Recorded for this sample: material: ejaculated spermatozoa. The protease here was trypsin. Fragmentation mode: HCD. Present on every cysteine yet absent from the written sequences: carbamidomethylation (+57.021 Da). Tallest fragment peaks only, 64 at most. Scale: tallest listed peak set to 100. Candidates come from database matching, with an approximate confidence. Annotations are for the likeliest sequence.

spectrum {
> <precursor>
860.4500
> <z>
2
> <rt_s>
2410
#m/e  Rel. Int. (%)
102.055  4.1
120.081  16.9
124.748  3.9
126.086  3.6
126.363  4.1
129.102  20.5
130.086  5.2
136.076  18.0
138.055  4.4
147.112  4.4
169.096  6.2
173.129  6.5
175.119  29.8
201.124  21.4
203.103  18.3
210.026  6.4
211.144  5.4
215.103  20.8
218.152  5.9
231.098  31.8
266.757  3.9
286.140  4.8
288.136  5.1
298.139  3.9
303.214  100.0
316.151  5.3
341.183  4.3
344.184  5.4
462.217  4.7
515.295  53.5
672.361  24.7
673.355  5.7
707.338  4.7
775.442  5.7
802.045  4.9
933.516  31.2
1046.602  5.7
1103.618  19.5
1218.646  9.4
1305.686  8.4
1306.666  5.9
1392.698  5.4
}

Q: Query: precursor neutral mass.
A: 1718.885 Da, found by subtracting 1.00728 from the m/z and multiplying the difference by 2.

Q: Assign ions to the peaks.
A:
120.081 → imm F
173.129 → int IS-CO
175.119 → y1
201.124 → int IS
211.144 → int IP
215.103 → b2
286.140 → int N[Deamidated]GL
298.139 → int DIS-H2O
303.214 → y2
316.151 → int DIS
341.183 → int PDK
515.295 → y4
775.442 → y6
933.516 → y8
1046.602 → y9
1103.618 → y10
1218.646 → y11
1305.686 → y12
1392.698 → y13

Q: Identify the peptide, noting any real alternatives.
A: VDISSN[Deamidated]GLGTFIPDKR - confident, 99%

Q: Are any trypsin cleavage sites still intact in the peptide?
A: Yes: after K15 (1 in all).

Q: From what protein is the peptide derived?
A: Cation channel sperm-associated auxiliary subunit gamma (CATSPERG, Q6ZRH7), residues 184 to 199.

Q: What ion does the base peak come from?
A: Assignment for m/z 303.214: y2, i.e. the last 2 residues (KR), charge 1+.

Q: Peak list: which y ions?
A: y1, y2, y4, y6, y8, y9, y10, y11, y12 and y13.